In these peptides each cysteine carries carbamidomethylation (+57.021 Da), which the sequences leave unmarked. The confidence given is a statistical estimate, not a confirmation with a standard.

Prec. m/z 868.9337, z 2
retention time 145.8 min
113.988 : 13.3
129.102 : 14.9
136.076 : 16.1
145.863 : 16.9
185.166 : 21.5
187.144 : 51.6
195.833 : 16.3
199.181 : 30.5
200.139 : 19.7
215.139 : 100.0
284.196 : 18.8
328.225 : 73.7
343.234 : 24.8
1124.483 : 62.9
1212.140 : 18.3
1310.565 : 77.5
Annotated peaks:
y12+: 1124.48
y13+: 1310.57
b2+: 215.14
b3+: 328.23
y1-H2O+: 129.10
a2+: 187.14
Possible identities:
1. TILVWGDTAEMAGGTSK (0.90)
Modified residues: none
Formula: C75H121N19O26S
Monoisotopic mass: 1735.8451 Da
Error: +4.5 ppm
Share of listed intensity explained: 66%
Protein match: pectinesterase (LOC112296037, A0A2K1IXQ5)
Observed mass: 1735.853 Da
Residues whose order the peaks leave open: T1-I2, G6-K17

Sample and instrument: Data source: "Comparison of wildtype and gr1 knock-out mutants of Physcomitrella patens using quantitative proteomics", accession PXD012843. This sample is of Physcomitrium patens origin. Recorded for this sample: material: protonema; treatment: high light; time: 1 h; mixed genotypes: wild type background (plastid roGFP2 sensor line) and gr1 knockout. Protein digestion was performed with trypsin. MS2 spectra: HCD, acquired on Q Exactive.